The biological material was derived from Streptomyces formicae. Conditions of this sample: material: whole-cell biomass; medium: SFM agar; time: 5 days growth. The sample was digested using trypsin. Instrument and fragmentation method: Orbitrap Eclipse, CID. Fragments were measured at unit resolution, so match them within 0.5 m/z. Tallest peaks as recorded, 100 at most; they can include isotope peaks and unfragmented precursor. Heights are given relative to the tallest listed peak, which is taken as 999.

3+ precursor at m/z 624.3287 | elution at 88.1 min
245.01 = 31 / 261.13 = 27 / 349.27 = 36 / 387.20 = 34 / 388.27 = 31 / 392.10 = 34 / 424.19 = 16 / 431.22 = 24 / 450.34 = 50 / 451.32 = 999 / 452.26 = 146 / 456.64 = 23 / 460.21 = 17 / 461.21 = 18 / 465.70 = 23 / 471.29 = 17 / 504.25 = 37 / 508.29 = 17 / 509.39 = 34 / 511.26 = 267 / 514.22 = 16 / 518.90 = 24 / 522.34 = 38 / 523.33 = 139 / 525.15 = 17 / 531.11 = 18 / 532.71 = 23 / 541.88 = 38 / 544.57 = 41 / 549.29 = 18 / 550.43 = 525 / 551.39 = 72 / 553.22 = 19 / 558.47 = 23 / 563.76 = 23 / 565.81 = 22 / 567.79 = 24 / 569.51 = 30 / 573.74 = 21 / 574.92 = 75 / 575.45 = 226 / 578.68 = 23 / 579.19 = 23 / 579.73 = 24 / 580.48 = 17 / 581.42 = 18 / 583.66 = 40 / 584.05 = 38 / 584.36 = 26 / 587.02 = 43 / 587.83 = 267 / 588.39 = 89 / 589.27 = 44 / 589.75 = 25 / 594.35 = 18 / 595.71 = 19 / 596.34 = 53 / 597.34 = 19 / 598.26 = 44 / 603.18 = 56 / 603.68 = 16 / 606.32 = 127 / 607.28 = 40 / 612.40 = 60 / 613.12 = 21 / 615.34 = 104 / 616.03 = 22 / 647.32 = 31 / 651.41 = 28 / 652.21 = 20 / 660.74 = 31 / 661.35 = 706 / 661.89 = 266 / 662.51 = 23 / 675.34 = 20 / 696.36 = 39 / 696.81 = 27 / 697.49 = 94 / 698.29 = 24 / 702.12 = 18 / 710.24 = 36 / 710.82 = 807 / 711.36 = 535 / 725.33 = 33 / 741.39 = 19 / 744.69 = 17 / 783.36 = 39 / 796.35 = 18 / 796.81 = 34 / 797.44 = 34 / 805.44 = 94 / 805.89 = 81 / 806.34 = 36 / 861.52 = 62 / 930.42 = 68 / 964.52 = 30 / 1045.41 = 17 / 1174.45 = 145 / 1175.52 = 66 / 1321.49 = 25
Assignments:
ion	m/z
y1	451.32
b6^2	523.33
y2	550.43
y2 M+1	551.39
b7^2	587.83
y7^2	588.39
b8^2	661.35
b3	696.36
y3	697.49
y3 M+1	698.29
b9^2 or y9^2	710.82
b4	783.36
b5	930.42
b7	1174.45
b8	1321.49
Best hit: (+304.21)-FDESFDEFVK(+304.21) (almost certain)
Molecular formula: C75[13C]14H129N13[15N]4O26
Monoisotopic mass: 1869.9646 Da
Bond coverage: 7 of 9
Protein's organism: Streptomyces formicae
Neutral mass: 1869.964 Da
Cleavage: one end was not made by the enzyme